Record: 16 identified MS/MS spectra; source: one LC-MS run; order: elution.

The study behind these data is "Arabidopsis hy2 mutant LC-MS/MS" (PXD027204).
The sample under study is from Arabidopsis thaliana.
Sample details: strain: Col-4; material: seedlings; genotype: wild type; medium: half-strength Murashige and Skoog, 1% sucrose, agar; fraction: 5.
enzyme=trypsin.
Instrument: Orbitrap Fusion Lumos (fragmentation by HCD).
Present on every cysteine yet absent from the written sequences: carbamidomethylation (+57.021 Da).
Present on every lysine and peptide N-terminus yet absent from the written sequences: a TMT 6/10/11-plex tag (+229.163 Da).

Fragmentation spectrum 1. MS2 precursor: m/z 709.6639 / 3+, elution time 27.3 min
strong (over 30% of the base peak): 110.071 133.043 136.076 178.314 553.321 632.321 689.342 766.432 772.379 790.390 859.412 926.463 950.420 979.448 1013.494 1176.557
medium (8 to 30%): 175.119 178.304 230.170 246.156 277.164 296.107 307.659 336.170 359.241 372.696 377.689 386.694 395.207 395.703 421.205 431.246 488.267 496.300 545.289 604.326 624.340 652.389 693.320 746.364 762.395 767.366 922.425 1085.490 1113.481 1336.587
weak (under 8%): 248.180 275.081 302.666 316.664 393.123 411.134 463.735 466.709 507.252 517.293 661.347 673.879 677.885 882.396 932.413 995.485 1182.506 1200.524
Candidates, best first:
1. SGGGGSGTCYSCGGVGHIAR at M+1 [high, 99%]
Ions assigned: 1013.494 y10 | 766.432 y8 | 136.076 imm(Y) | 926.463 y9 | 790.390 b8 | 689.342 b7 | 950.420 b9 | 133.043 imm(C(cam)) | 632.321 b6 | 1176.557 y11 | 553.321 y5 | 110.071 imm(H) | 772.379 b8-H2O | 545.289 b5 | 175.119 y1 | 762.395 a8 | 246.156 y2 | 922.425 a9 | 359.241 y3 | 1336.587 y12 | 230.170 cleaved tag | 496.300 y4 | 488.267 b4 | 1113.481 b10 | 652.389 y6 | 1085.490 a10 | 277.164 y5^2 | 604.326 a6 | 431.246 b3 | 932.413 b9-H2O | 463.735 y9^2 | 1182.506 b11-H2O | 411.134 CYS internal | 275.081 CGG internal | 995.485 y10-H2O | 507.252 y10^2 | 1200.524 b11 | 661.347 a7 | 517.293 a5 | 393.123 CYS-H2O internal

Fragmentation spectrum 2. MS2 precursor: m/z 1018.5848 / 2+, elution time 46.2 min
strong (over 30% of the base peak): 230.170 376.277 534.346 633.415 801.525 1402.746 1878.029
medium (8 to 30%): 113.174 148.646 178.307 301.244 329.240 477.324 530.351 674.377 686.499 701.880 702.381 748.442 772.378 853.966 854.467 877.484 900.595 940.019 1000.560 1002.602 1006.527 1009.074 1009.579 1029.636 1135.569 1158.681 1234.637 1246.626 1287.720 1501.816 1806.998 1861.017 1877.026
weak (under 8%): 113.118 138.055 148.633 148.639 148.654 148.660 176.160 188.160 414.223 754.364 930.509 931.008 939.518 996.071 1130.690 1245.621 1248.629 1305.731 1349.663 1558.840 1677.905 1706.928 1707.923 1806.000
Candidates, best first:
1. VKDVEEEDVGTK at M+1 [high, 99%]
Ions assigned: 230.170 cleaved tag | 633.415 y4 | 1402.746 b8 | 801.525 b3 | 534.346 y3 | 376.277 y1 | 1234.637 y9 | 1009.579 precursor-H2O^2 M+1 | 686.499 b2 | 1158.681 b6 | 477.324 y2 | 1029.636 b5 | 329.240 b1 | 877.484 y6 | 748.442 y5 | 1009.074 precursor-H2O^2 | 1287.720 b7 | 854.467 y11^2 M+1 | 702.381 b8^2 M+1 | 301.244 a1 | 1501.816 b9 | 1006.527 y7 | 1135.569 y8 | 701.880 b8^2 | 853.966 y11^2 | 900.595 b4 | 1349.663 y10 | 1558.840 b10 | 1707.923 y11 M+1 | 1130.690 a6 | 1706.928 y11

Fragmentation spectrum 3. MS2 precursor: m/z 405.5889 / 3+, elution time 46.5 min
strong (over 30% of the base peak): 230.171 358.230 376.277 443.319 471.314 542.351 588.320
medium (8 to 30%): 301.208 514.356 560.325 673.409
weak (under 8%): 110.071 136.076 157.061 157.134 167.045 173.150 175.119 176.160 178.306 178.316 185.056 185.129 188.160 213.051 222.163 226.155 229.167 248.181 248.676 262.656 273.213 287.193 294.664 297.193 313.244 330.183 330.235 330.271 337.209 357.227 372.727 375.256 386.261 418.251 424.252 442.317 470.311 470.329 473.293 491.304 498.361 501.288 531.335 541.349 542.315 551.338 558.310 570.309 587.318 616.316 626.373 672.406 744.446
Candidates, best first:
1. AGIALS(-18.01)DK [fairly high, 85%]
2. AGIALSD(-18.01)K [very low, 5%]
Error: +1.0 ppm
Ions assigned, taking the likeliest candidate: 471.314 b3 | 358.230 b2 | 230.171 cleaved tag | 443.319 a3 | 542.351 b4 | 376.277 y1 | 673.409 y4 | 560.325 y3 | 301.208 b1 | 514.356 a4 | 330.235 a2 | 744.446 y5 | 273.213 a1 | 491.304 y2 | 185.056 S(-18.01)D internal | 337.209 y4^2 | 473.293 y2-H2O | 157.134 IA-CO internal | 542.315 y3-H2O | 157.061 S(-18.01)D-CO internal | 372.727 y5^2 | 167.045 S(-18.01)D-H2O internal | 185.129 IA internal

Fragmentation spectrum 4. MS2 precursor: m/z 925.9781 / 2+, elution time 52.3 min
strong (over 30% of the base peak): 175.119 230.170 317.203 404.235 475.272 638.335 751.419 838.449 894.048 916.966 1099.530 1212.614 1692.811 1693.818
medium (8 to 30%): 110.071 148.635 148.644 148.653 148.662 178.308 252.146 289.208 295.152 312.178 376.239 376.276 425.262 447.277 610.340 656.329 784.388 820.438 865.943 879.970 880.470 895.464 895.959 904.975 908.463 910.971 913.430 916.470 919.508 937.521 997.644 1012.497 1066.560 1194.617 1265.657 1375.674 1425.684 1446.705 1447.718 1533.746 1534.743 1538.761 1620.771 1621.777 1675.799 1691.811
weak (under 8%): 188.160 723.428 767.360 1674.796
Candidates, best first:
1. SSAYLSVEQACIHR at M+1 [high, 99%]
Ions assigned: 230.170 cleaved tag | 638.335 b4 | 175.119 y1 | 1099.530 y9 | 475.272 b3 | 916.966 precursor-NH3^2 | 751.419 b5 | 838.449 b6 | 1212.614 y10 | 317.203 b1 | 404.235 b2 | 1066.560 b8 | 1375.674 y11 | 1534.743 y13 M+1 | 784.388 y6 | 913.430 y7 | 447.277 a3 | 1447.718 y12 M+1 | 916.470 precursor-H2O^2 | 937.521 b7 | 110.071 imm(H) | 289.208 a1 | 1533.746 y13 | 610.340 a4 | 295.152 y2-NH3 | 1194.617 b9 | 1425.684 b11 | 820.438 b6-H2O | 312.178 y2 | 1012.497 y8 | 1446.705 y12 | 1265.657 b10 | 376.239 a2 | 919.508 b7-H2O | 425.262 y3 | 1538.761 b12 | 656.329 y5 | 767.360 y6-NH3 | 723.428 a5

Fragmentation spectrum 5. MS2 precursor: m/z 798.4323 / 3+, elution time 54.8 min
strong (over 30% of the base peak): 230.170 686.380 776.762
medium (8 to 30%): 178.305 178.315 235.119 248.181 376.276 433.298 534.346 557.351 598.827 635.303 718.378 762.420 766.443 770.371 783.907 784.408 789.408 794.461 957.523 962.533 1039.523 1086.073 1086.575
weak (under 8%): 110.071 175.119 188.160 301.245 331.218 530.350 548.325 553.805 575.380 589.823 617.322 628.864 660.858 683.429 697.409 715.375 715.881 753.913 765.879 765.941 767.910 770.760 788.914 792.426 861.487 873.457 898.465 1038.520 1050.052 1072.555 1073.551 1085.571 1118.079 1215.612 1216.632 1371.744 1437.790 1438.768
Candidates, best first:
1. TGGLM(+15.99)KEEDYPYTGK at M+1 [high, 99%]
Ions assigned: 776.762 precursor-CH4SO^3 | 230.170 cleaved tag | 794.461 y5 | 957.523 y6 | 433.298 y2 | 376.276 y1 | 718.378 b9^2 | 534.346 y3 | 792.426 precursor-NH3^3 | 1371.744 b9-CH4SO | 1073.551 y7 M+1 | 331.218 b1 | 1072.555 y7 | 697.409 y4

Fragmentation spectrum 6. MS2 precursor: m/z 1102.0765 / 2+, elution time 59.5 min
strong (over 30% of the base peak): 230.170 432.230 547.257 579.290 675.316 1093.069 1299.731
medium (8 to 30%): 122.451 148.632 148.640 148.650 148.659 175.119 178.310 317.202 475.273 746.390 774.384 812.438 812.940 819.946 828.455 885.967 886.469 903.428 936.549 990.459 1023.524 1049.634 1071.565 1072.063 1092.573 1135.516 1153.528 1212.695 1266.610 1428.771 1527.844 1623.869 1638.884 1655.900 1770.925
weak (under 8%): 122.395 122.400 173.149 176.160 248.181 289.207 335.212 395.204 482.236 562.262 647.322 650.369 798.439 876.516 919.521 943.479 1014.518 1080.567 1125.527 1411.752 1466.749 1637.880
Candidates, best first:
1. SDDQVESYIKPSYGR at M+1 [high, 99%]
Taxon: Arabidopsis thaliana
Ions assigned: 547.257 b3 | 1093.069 precursor-NH3^2 | 579.290 y5 | 230.170 cleaved tag | 432.230 b2 | 675.316 b4 | 1299.731 y9 | 903.428 b6 | 1655.900 y12 | 1092.573 precursor-H2O^2 | 936.549 y6 | 774.384 b5 | 1428.771 y10 | 812.940 b10^2 M+1 | 886.469 y13^2 M+1 | 812.438 b10^2 | 828.455 y12^2 | 990.459 b7 | 1770.925 y13 | 1638.884 y12-NH3 | 1049.634 y7 | 1623.869 b10 | 1266.610 b9 | 885.967 y13^2 | 175.119 y1 | 1527.844 y11 | 1153.528 b8 | 819.946 y12-NH3^2 | 317.202 b1 | 1212.695 y8 | 746.390 a5 | 1135.516 b8-H2O | 1125.527 a8 | 289.207 a1 | 1411.752 y10-NH3 | 650.369 y9^2 | 647.322 a4 | 1014.518 b14^2 | 1637.880 y12-H2O | 919.521 y6-NH3 | 395.204 y3 | 562.262 y5-NH3 | 482.236 y4 | 943.479 y14^2

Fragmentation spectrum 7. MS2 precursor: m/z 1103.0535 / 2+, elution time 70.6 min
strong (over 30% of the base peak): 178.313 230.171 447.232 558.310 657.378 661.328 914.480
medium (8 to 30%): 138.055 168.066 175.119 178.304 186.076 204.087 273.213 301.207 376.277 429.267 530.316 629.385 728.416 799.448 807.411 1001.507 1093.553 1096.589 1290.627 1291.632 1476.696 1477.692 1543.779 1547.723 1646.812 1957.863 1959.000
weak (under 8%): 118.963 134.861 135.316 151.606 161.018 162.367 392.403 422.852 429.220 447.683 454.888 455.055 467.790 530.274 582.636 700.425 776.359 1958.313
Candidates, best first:
1. AQEVAADSLSNLDVDGQSR at M+1 [high, 99%]
Ions assigned: 447.232 y4 | 558.310 b3 | 230.171 cleaved tag | 914.480 b7 | 661.328 y6 | 657.378 b4 | 429.267 b2 | 728.416 b5 | 1291.632 y12 M+1 | 530.316 a3 | 1290.627 y12 | 301.207 b1 | 175.119 y1 | 1547.723 y15 | 273.213 a1 | 1093.553 precursor-H2O^2 | 1477.692 y14 M+1 | 1476.696 y14 | 629.385 a4 | 1096.589 b9-H2O | 1646.812 y16 | 799.448 b6 | 1543.779 b13 | 1001.507 b8 | 700.425 a5 | 429.220 y4-H2O | 776.359 y7

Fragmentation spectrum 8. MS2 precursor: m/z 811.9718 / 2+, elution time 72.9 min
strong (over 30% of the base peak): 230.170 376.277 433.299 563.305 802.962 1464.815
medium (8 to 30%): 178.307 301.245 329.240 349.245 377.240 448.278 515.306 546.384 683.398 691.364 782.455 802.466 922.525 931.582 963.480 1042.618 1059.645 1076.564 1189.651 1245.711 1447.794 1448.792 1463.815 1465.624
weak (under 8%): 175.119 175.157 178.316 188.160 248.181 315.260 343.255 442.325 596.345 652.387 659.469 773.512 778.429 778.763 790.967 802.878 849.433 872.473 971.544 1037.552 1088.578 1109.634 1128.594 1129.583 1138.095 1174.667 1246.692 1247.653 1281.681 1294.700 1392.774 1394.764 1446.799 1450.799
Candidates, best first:
1. FADQGTNLLGK at M+1 [high, 99%]
Ions assigned: 230.170 cleaved tag | 563.305 b3 | 802.962 precursor-NH3^2 | 376.277 y1 | 433.299 y2 | 377.240 b1 | 1059.645 y8 | 546.384 y3 | 1076.564 b8 | 963.480 b7 | 802.466 precursor-H2O^2 | 931.582 y7 | 1042.618 y8-NH3 | 448.278 b2 | 1245.711 y10 | 349.245 a1 | 691.364 b4 | 1189.651 b9 | 849.433 b6 | 773.512 y5 | 1174.667 y9 | 659.469 y4

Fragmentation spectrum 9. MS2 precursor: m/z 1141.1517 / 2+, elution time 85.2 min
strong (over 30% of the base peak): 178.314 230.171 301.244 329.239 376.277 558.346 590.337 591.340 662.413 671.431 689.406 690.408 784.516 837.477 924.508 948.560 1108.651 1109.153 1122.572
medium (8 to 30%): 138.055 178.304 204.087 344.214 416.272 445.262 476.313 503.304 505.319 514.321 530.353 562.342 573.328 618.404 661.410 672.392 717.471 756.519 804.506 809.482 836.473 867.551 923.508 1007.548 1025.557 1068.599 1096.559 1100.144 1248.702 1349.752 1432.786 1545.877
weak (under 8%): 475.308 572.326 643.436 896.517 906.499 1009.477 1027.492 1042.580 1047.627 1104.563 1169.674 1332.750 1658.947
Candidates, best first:
1. NTLLIM(+15.99)TSNVGSSVIEK at M+1 [high, 99%]
Ions assigned: 230.171 cleaved tag | 1109.153 precursor-CH4SO^2 M+1 | 671.431 b4 | 558.346 b3 | 784.516 b5 | 1108.651 precursor-CH4SO^2 | 948.560 y7 | 376.277 y1 | 1432.786 y12-CH4SO | 445.262 b2 | 505.319 y2 | 618.404 y3 | 1248.702 y10 | 344.214 b1 | 756.519 a5 | 1349.752 y11 | 530.353 a3 | 867.551 b6-CH4SO | 804.506 y5 | 1545.877 y13-CH4SO | 717.471 y4 | 1047.627 y8 | 643.436 a4 | 1658.947 y14-CH4SO | 1169.674 b9-CH4SO | 1332.750 b10

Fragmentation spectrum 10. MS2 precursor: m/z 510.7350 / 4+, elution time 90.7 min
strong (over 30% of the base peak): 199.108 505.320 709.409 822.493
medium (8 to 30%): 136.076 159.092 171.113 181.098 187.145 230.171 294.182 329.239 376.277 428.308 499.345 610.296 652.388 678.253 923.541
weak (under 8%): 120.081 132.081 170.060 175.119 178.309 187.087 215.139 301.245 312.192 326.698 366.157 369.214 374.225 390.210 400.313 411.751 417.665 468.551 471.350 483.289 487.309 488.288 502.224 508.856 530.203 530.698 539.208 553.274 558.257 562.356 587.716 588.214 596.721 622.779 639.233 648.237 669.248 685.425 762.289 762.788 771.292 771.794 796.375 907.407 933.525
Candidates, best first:
1. VVAWYDNEWGYSQR with a calcium ion in place of two protons (+37.947 Da) (unlocalised) [fairly high, 90%]
Ions assigned: 159.092 imm(W) | 499.345 b3 | 428.308 b2 | 329.239 b1 | 610.296 y5 | 136.076 imm(Y) | 678.253 y10^2 | 230.171 cleaved tag | 390.210 y3 | 539.208 y8^2 | 669.248 y10-H2O^2 | 596.721 y9^2 | 553.274 y4 | 175.119 y1 | 301.245 a1 | 771.794 y11^2 M+1 | 771.292 y11^2 | 588.214 y9-NH3^2 | 530.698 y8-NH3^2 | 685.425 b4 | 587.716 y9-H2O^2 | 400.313 a2 | 762.788 y11-H2O^2 M+1 | 471.350 a3 | 530.203 y8-H2O^2 | 796.375 y6 | 762.289 y11-H2O^2

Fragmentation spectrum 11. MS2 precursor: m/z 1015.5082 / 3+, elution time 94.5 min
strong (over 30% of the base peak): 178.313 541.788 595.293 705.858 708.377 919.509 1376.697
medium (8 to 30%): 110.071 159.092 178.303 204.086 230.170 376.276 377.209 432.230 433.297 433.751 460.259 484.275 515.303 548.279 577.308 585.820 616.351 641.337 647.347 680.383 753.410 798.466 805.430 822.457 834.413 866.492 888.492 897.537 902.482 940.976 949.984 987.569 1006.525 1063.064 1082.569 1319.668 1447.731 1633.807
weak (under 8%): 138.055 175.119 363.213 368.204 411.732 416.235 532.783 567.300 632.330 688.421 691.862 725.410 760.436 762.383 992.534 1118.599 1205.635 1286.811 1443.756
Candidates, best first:
1. DAVTHLTDAQEWAGGGSMVGALVGSTQR at M+1 [high, 99%]
Ions assigned: 1376.697 y15 | 541.788 b8^2 | 705.858 b11^2 | 987.569 y10 | 1447.731 y16 | 641.337 b10^2 | 230.170 cleaved tag | 616.351 b4 | 377.209 b5^2 | 888.492 y9 | 753.410 b5 | 577.308 b9^2 | 548.279 y5 | 484.275 b7^2 | 1082.569 b8 | 834.413 b13^2 | 866.492 b6 | 110.071 imm(H) | 159.092 imm(W) | 515.303 b3 | 433.751 b6^2 | 1633.807 y17 | 1319.668 y14 | 647.347 y6 | 416.235 b2 | 760.436 y7 | 1118.599 y11 | 532.783 b8-H2O^2 | 1205.635 y12 | 632.330 b10-H2O^2 | 368.204 b5-H2O^2 | 175.119 y1

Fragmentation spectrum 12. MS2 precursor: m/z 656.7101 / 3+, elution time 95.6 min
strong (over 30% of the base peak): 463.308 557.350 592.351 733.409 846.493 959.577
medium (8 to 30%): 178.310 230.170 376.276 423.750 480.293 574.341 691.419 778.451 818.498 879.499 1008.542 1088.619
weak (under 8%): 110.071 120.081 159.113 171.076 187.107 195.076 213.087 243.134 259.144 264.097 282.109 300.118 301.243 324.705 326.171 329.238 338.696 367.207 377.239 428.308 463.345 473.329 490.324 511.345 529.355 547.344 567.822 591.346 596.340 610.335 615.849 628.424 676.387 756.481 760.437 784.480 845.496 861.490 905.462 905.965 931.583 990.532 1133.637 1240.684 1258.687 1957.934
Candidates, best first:
1. FLGEGLIETSVESK at M+1 [high, 99%]
Ions assigned: 846.493 b6 | 592.351 y3 | 733.409 b5 | 463.308 y2 | 959.577 b7 | 376.276 y1 | 691.419 y4 | 778.451 y5 | 230.170 cleaved tag | 879.499 y6 | 1088.619 b8 | 818.498 a6 | 574.341 y3-H2O | 1008.542 y7 | 243.134 IE internal | 676.387 b4 | 1258.687 b10-H2O | 490.324 b2 | 990.532 y7-H2O | 159.113 SV-CO internal | 377.239 b1 | 931.583 a7 | 120.081 imm(F) | 861.490 y6-H2O | 547.344 b3 | 760.437 y5-H2O | 187.107 SV internal

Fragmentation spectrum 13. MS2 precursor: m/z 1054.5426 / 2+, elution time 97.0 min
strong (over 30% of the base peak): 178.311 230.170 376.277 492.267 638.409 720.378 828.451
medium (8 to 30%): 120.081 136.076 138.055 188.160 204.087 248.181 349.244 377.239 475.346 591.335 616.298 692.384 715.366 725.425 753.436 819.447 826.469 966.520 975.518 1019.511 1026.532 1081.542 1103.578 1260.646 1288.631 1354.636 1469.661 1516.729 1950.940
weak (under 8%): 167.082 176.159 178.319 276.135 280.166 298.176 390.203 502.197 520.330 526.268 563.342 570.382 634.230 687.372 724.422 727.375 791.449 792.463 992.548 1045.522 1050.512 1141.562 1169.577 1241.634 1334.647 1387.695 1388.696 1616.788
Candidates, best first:
1. FDVEVFDSADDYVK at M+1 [high, 99%]
Ions assigned: 230.170 cleaved tag | 492.267 b2 | 376.277 y1 | 720.378 b4 | 638.409 y3 | 819.447 b5 | 753.436 y4 | 1081.542 b7 | 1026.532 y7 | 591.335 b3 | 377.239 b1 | 1288.631 y9 | 1469.661 b11 | 475.346 y2 | 120.081 imm(F) | 349.244 a1 | 136.076 imm(Y) | 966.520 b6 | 692.384 a4 | 1516.729 y11 | 1354.636 b10 | 1141.562 y8 | 791.449 a5 | 1388.696 y10 M+1 | 1387.695 y10 | 563.342 a3 | 1045.522 precursor-NH3^2

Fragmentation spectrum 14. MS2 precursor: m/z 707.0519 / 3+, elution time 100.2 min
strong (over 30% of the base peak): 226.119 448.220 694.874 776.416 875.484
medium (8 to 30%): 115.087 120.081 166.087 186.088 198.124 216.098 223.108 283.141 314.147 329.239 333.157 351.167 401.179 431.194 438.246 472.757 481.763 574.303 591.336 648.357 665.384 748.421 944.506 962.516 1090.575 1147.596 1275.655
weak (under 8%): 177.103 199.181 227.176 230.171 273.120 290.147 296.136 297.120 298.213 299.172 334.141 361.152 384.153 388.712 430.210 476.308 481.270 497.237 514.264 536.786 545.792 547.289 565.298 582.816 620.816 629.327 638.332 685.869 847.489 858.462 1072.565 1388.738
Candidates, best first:
1. VFDGQVSQGQLIAVPQGF [high, 99%]
Error: +1.2 ppm
Ions assigned: 776.416 b5 | 448.220 y4 | 875.484 b6 | 226.119 PQ internal | 962.516 b7 | 591.336 b3 | 431.194 y4-NH3 | 166.087 y1 | 283.141 PQG internal | 216.098 SQ internal | 223.108 y2 | 186.088 GQ internal | 198.124 PQ-CO internal | 1275.655 b10 | 648.357 b4 | 748.421 a5 | 333.157 y3-H2O | 944.506 b7-H2O | 401.179 SQGQ internal | 120.081 imm(F) | 1090.575 b8 | 329.239 b1 | 1147.596 b9 | 314.147 QGQ internal | 351.167 y3 | 476.308 b2 | 299.172 GQL internal | 273.120 SQG internal | 847.489 a6 | 547.289 y5 | 227.176 LI internal | 1388.738 b11 | 1072.565 b8-H2O | 298.213 LIA internal | 334.141 y3-NH3 | 430.210 y4-H2O | 230.171 cleaved tag | 199.181 LI-CO internal | 858.462 b6-NH3

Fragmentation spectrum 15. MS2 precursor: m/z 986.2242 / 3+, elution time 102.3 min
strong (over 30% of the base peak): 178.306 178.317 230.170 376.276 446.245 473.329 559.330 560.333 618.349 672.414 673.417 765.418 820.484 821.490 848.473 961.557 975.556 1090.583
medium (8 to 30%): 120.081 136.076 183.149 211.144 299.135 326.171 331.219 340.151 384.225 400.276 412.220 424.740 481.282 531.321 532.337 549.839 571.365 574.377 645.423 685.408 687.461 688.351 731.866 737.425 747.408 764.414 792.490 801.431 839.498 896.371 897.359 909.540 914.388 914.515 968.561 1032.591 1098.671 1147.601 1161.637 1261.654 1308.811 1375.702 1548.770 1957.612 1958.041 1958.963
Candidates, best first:
1. ELVNYLAESEGGGVPLPSGGILTPK at M+1 [high, 99%]
Ions assigned: 473.329 y2 | 961.557 b6 | 230.170 cleaved tag | 848.473 b5 | 376.276 y1 | 1308.811 y11 | 1098.671 y9 | 1161.637 b8 | 687.461 y4 | 574.377 y3 | 1032.591 b7 | 685.408 b4 | 549.839 y9^2 | 1548.770 b13 | 571.365 b3 | 331.219 a1 | 136.076 imm(Y) | 412.220 PSGGI internal | 299.135 PSGG internal

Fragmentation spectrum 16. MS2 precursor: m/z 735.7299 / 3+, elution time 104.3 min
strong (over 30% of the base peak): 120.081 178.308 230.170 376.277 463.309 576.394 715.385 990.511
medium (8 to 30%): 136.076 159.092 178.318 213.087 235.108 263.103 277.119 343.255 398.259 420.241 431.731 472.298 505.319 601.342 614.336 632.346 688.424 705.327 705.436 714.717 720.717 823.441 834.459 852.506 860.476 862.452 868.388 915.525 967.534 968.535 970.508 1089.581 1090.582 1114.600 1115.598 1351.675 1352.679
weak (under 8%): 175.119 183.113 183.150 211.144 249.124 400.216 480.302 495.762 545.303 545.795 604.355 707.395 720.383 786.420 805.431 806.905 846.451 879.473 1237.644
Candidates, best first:
1. LEENFQVFDFELSK at M+2 [high, 99%]
Ions assigned: 120.081 imm(F) | 463.309 y2 | 376.277 y1 | 715.385 b4 | 990.511 b6 | 230.170 cleaved tag | 576.394 y3 | 705.436 y4 | 862.452 b5 | 1090.582 b7 M+1 | 1089.581 b7 | 1352.679 b9 M+1 | 852.506 y5 | 968.535 y6 M+1 | 1115.598 y7 M+1 | 1114.600 y7 | 263.103 FD internal | 967.534 y6 | 601.342 b3 | 1351.675 b9 | 834.459 a5 | 277.119 FE internal | 472.298 b2 | 235.108 FD-CO internal | 343.255 b1 | 249.124 FE-CO internal